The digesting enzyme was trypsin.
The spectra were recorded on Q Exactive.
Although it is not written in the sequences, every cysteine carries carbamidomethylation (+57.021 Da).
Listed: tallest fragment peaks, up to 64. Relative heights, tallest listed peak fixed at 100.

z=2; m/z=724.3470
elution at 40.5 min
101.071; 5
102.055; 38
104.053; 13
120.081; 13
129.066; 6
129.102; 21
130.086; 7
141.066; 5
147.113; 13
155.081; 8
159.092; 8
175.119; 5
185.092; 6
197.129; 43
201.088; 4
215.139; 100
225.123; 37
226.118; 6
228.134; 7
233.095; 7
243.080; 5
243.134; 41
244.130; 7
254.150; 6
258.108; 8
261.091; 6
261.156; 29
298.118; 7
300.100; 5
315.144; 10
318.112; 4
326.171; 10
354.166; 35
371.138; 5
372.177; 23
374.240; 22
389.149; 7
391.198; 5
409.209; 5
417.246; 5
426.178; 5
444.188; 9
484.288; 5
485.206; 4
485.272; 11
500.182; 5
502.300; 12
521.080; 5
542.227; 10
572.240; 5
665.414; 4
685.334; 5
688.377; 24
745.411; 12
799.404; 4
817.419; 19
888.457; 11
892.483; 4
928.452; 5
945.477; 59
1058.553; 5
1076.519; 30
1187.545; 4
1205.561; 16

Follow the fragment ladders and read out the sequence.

Precursor (2+) at m/z 724.3470: neutral mass 1446.679 Da.

From a start of water plus a proton (19.018), the y ions read from the C-terminal end:
y1 147.113: +128.095 = K
y2 261.156: +114.043 = N
y3 374.240: +113.084 = L/I
y4 502.300: +128.060 = Q
y5 688.377: +186.077 = W
y6 817.419: +129.042 = E
y7 888.457: +71.038 = A
y8 945.477: +57.020 = G
y9 1076.519: +131.042 = M
y10 1205.561: +129.042 = E
From the last y ion up to MH+: 242.13 = perhaps E + L/I, or K + N (order unknown)

The b-ion series, read from the N-terminus, with a start of 1.007 (one proton):
b2 243.134: +242.127 = perhaps E + L/I, or K + N (order unknown)
b3 372.177: +129.043 = E
b 1187.545: +815.368 = a gap, not read here
From the last b ion up to MH+ less water: 242.13 = perhaps E + L/I, or K + N (order unknown)

These steps get as far as <gap 242.127>EMGAEWQLNK, leaving the gaps open. Read L as L or I.

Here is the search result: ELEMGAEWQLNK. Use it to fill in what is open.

EL weighs 242.127, for the gap of 242.127.
Whole peptide: calculated 1446.681 Da, measured 1446.679.

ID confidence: 0.99
Annotation: 101.071 [Q immonium]; 102.055 [a(1)]; 104.053 [M immonium]; 129.066 [int(GA)]; 129.102 [y(1)-H2O]; 130.086 [y(1)-NH3]; 147.113 [y(1)]; 159.092 [W immonium]; 201.088 [int(AE)]; 215.139 [a(2)]; 225.123 [b(2)-H2O]; 228.134 [int(LN)]; 233.095 [int(EM-CO)]; 243.080 [int(EM-H2O)]; 243.134 [b(2)]; 244.130 [y(2)-NH3]; 258.108 [int(GAE)]; 261.091 [int(EM)]; 261.156 [y(2)]; 300.100 [int(EMG-H2O)]; 315.144 [int(WQ)]; 318.112 [int(EMG)]; 354.166 [b(3)-H2O]; 372.177 [b(3)]; 374.240 [y(3)]; 389.149 [int(EMGA)]; 409.209 [y(6)^2]; 426.178 [int(EWQ-H2O)]; 444.188 [int(EWQ)]; 484.288 [y(4)-H2O]; 485.206 [b(4)-H2O]; 485.272 [y(4)-NH3]; 502.300 [y(4)]; 542.227 [b(5)-H2O]; 688.377 [y(5)]; 799.404 [y(6)-H2O]; 817.419 [y(6)]; 888.457 [y(7)]; 928.452 [y(8)-NH3]; 945.477 [y(8)]; 1076.519 [y(9)]; 1187.545 [b(10)]; 1205.561 [y(10)]